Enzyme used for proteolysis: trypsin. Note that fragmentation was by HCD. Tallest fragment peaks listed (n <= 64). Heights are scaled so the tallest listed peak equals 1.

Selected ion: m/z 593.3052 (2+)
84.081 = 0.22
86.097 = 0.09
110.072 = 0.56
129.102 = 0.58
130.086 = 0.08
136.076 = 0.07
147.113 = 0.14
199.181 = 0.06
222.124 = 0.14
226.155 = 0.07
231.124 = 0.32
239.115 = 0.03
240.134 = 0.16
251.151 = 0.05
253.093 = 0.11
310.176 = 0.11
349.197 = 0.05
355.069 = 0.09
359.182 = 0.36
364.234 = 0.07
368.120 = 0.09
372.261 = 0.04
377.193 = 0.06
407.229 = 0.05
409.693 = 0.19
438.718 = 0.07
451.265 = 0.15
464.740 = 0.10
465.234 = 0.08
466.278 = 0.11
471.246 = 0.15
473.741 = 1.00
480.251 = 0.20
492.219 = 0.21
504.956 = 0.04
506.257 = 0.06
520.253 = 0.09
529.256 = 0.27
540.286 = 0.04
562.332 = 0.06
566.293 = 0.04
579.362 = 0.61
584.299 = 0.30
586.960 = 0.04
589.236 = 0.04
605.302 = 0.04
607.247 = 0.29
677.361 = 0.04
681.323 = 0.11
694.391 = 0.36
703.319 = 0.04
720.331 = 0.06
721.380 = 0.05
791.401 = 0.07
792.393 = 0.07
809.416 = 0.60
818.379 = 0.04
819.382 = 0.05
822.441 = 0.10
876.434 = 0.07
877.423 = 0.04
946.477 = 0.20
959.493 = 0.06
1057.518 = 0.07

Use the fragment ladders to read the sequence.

The 2+ precursor ion, m/z 593.3052, has neutral mass 1184.596 Da.

y ions read from the C-terminal end; the starting point is water plus a proton (19.018):
y1 147.113: +128.095 = K
y2 310.176: +163.063 = Y
y3 466.278: +156.102 = R
y4 579.362: +113.084 = L/I
y5 694.391: +115.029 = D
y6 809.416: +115.025 = D
y7 946.477: +137.061 = H
What is left from the last y ion to MH+: 239.13 = an unread stretch

b ladder as read from the N-terminus, with a proton (1.007) as the base:
b(n) 240.134: +239.127 = an unread stretch
b(n) 377.193: +137.059 = H
b(n) 492.219: +115.026 = D
b(n) 607.247: +115.028 = D
b(n) 720.331: +113.084 = L/I
b(n) 876.434: +156.103 = R
The whole peptide (MH+ - H2O) lies 291.16 above the last b ion, matching a gap, perhaps K + Y

Together the steps give (239.127 Da)HDDLRYK, with each open stretch written as its mass. L stands for leucine or isoleucine, which have the same mass.

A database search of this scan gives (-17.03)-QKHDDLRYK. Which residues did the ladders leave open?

The gap of 239.127 is (-17.03)-QK, calculated 239.127.
Its calculated mass is 1184.594 Da, and the precursor gives 1184.596.

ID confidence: 0.99
Peak annotations: y1 = 147.113; y2 = 310.176; y3 = 466.278; y4 = 579.362; y5 = 694.391; y6 = 809.416; y7 = 946.477; y7++ = 473.741; b2 = 240.134; b3 = 377.193; b4 = 492.219; b5 = 607.247; b6 = 720.331; b7 = 876.434; b7++ = 438.718; b8++ = 520.253; y1-H2O = 129.102; y1-NH3 = 130.086; y4-NH3 = 562.332; y5-NH3 = 677.361; y6-H2O = 791.401; y6-NH3 = 792.393; y7-H2O++ = 464.740; y7-NH3++ = 465.234; b2-H2O = 222.124; b3-H2O = 359.182; b5-H2O = 589.236; a3 = 349.197; parent-H2O++ = 584.299; internal HD = 253.093; internal HDD = 368.120; Imm-K-NH3 = 84.081; Imm-L/I = 86.097; Imm-H = 110.072; Imm-Y = 136.076